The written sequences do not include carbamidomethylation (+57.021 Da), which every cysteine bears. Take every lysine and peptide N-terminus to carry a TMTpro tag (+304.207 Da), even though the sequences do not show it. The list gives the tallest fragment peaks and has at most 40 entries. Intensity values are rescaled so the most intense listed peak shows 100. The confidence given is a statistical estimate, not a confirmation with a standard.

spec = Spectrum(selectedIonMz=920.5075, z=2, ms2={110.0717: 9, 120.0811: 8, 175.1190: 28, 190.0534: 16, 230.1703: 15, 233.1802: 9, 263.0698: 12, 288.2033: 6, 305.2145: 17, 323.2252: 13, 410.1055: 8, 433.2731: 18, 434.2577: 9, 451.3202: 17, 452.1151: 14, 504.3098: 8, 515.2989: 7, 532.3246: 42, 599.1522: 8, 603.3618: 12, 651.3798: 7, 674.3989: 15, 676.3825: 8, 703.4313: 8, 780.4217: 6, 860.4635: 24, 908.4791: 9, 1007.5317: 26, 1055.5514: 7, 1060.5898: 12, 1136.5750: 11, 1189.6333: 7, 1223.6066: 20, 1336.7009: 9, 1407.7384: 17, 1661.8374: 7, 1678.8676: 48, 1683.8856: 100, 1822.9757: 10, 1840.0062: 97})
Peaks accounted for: 1840.01 = precursor; 175.12 = y1; 1223.61 = b8-NH3; 433.27 = b1; 1407.74 = y12; 305.21 = tag ion; 1060.59 = y9; 908.48 = b5; 1336.70 = y11; 120.08 = immonium F; 504.31 = b2; 1055.55 = b6; 1189.63 = y10; 651.38 = b3; 780.42 = b4
Likeliest peptide: QAFEQFGQQLLAR
Assignment confidence: near certain
Theoretical neutral mass: 1838.9964 Da
Precursor error: +2.2 ppm
Protein match: Spectrin alpha chain, non-erythrocytic 1 (SPTAN1, A0A9F2WB58)
Position in protein: 1408-1420
Specificity: one end was not made by the enzyme
Order not fixed by the main ion series: G7-A12

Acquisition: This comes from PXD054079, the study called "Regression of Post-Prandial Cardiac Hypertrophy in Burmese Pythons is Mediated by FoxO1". Material from Python bivittatus was analysed. Sample details: material: heart ventricle tissue; mixed: pooled feeding timepoints (TMT multiplex). The protease used was trypsin. The data come from Q Exactive HF-X. The peak lists were processed by MaxQuant, which moves fragments of known charge to their 1+ m/z.